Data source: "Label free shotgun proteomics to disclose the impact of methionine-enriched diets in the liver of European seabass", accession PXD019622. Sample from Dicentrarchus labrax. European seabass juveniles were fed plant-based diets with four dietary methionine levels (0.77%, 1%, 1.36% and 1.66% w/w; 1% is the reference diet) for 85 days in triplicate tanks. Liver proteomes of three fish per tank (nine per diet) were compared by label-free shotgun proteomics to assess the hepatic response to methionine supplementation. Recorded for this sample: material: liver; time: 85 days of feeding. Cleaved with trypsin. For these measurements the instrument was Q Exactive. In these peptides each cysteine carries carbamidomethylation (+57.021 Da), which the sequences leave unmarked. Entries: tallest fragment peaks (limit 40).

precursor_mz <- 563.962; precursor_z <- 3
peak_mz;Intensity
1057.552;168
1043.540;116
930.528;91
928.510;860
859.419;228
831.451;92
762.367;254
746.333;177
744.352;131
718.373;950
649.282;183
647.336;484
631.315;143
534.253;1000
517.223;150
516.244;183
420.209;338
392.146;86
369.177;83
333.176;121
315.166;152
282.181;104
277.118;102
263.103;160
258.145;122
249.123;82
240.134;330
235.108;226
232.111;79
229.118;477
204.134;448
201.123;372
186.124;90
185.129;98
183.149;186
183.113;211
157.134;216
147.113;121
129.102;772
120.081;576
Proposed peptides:
  IDFEKEPIAINSEGK 99%
Mods: none
Formula: C75H120N18O26
Share of listed intensity explained: 89%
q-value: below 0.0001
Neutral mass: 1688.864 Da
Stretches of unproven order: I1-D2, F3-K5
Matched peaks:
- 534.253: y5
- 718.373: y7
- 928.510: y9
- 129.102: y1-H2O
- 120.081: imm F
- 647.336: y6
- 229.118: b2
- 204.134: y2
- 201.123: a2
- 420.209: y4
- 240.134: int EK-H2O
- 762.367: b6
- 859.419: b7
- 235.108: int DF-CO
- 157.134: int IA-CO
- 516.244: y5-H2O
- 1057.552: y10
- 263.103: int DF
- 315.166: y3-H2O
- 517.223: y5-NH3
- 744.352: b6-H2O
- 258.145: int EK
- 147.113: y1
- 333.176: y3
- 1043.540: b9
- 282.181: int PIA
- 277.118: int FE
- 185.129: int IA
- 831.451: y8
- 186.124: y2-H2O
- 392.146: int DFE
- 249.123: int FE-CO